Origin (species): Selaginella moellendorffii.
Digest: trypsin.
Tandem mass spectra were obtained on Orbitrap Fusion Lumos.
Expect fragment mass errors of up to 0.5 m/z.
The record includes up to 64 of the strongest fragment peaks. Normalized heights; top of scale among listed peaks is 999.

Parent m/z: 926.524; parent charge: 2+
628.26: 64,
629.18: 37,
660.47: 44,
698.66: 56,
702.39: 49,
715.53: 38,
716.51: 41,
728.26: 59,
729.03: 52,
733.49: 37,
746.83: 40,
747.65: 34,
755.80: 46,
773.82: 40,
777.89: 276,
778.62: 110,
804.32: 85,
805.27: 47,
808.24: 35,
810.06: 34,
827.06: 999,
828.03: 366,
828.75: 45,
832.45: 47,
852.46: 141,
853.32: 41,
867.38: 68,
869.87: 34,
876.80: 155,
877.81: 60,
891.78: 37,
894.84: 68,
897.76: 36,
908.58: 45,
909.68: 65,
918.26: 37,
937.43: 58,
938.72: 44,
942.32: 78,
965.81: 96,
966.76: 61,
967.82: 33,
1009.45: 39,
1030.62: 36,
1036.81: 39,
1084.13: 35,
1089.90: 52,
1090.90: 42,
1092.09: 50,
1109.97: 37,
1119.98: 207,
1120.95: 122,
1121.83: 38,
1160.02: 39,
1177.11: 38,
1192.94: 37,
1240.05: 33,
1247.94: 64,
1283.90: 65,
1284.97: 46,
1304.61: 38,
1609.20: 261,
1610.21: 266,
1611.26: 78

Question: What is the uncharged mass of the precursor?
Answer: Mass (neutral) 1851.033 Da, computed as (m/z − 1.00728) × 2.

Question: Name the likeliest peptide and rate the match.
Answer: NMFGPSVPKPIDILVPK - high

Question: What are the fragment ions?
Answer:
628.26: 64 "?",
629.18: 37 "?",
660.47: 44 "?",
698.66: 56 "?",
702.39: 49 "?",
715.53: 38 "b(7)-H2O",
716.51: 41 "b(7)-NH3",
728.26: 59 "?",
729.03: 52 "?",
733.49: 37 "b(7)",
746.83: 40 "?",
747.65: 34 "?",
755.80: 46 "?",
773.82: 40 "?",
777.89: 276 "?",
778.62: 110 "?",
804.32: 85 "y(15)²⁺",
805.27: 47 "?",
808.24: 35 "?",
810.06: 34 "?",
827.06: 999 "?",
828.03: 366 "?",
828.75: 45 "?",
832.45: 47 "?",
852.46: 141 "?",
853.32: 41 "?",
867.38: 68 "?",
869.87: 34 "?",
876.80: 155 "y(8)-H2O",
877.81: 60 "?",
891.78: 37 "?",
894.84: 68 "y(8)",
897.76: 36 "?",
908.58: 45 "?",
909.68: 65 "?",
918.26: 37 "?",
937.43: 58 "?",
938.72: 44 "?",
942.32: 78 "?",
965.81: 96 "?",
966.76: 61 "?",
967.82: 33 "?",
1009.45: 39 "?",
1030.62: 36 "?",
1036.81: 39 "?",
1084.13: 35 "?",
1089.90: 52 "?",
1090.90: 42 "?",
1092.09: 50 "?",
1109.97: 37 "?",
1119.98: 207 "y(10)",
1120.95: 122 "y(10) isotope",
1121.83: 38 "?",
1160.02: 39 "?",
1177.11: 38 "?",
1192.94: 37 "?",
1240.05: 33 "?",
1247.94: 64 "?",
1283.90: 65 "b(12)",
1284.97: 46 "b(12) isotope",
1304.61: 38 "?",
1609.20: 261 "b(15)",
1610.21: 266 "b(15) isotope",
1611.26: 78 "?"

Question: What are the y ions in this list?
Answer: y8, y10 and y15.

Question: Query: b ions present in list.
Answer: b7, b12 and b15.

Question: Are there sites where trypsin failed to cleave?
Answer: None.